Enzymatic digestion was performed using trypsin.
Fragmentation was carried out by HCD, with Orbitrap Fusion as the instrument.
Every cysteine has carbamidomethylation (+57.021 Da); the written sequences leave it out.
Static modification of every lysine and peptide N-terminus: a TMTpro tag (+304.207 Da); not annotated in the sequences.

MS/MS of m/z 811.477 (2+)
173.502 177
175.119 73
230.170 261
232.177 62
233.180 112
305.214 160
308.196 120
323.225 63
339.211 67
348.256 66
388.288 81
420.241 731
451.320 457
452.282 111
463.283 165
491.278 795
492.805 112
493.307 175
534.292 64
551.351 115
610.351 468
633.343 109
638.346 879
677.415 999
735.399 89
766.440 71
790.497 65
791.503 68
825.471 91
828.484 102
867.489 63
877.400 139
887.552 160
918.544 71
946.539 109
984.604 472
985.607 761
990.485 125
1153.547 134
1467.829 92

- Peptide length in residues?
  The peptide has 9 residues.

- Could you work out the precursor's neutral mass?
  The neutral mass is 1620.939 Da, from (m/z − 1.00728) × 2.

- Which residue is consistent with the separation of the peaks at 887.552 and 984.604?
  Between the peaks lies a gap of 97.052, matching proline (P), for which the residue mass is 97.053.

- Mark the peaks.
  y1 +K = 451.320; y3 +PE = 677.415; y4 +L = 790.497; y5 +P = 887.552; y6 +P = 984.604; y6++ = 492.805; b1 +D = 420.241; b2 +A = 491.278; b3 +F = 638.346; b4 +P = 735.399; a2 = 463.283; a3 = 610.351; int(PPL) = 308.196; int(PPLPE) = 534.292; whole tag = 305.214

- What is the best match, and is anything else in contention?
  DAFPPLPEK 99%

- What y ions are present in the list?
  y1, y3, y4, y5 and y6.